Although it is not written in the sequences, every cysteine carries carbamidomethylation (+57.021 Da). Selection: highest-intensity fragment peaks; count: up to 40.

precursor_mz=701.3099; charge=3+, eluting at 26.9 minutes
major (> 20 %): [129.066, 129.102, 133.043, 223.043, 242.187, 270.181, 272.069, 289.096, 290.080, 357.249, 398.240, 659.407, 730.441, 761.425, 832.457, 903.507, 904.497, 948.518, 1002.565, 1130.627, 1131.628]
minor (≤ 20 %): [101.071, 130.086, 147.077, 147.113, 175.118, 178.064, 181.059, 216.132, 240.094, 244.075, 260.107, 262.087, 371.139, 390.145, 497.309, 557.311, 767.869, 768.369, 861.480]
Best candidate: ECVCQTCSQSMASSKPIK with an M+1 precursor (85%); anything else (15%)
Elemental formula: C82H141N25O31S4
Intensity explained: 49%
Species: Homo sapiens
Measured neutral mass: 2100.908 Da (M+1 peak)
Order taken from the database: E1-C2, V3-Q9, S13-K15, P16-I17
Ion assignments: 129.102 y1-H2O, 242.187 y2-H2O, 272.069 b2-H2O, 133.043 C(cam) immonium, 290.080 b2, 948.518 y9, 730.441 y7, 357.249 y3, 659.407 y6, 147.113 y1, 371.139 b3-H2O, 101.071 Q immonium, 861.480 y8, 262.087 a2, 390.145 internal CQT, 768.369 y14-NH3++, 767.869 y14-H2O++, 130.086 y1-NH3

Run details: Species: Homo sapiens. Sample details: material: liver tissue; method: LC-MS/MS, Q Exactive HF. The protease here was trypsin. Fragmentation was carried out by HCD.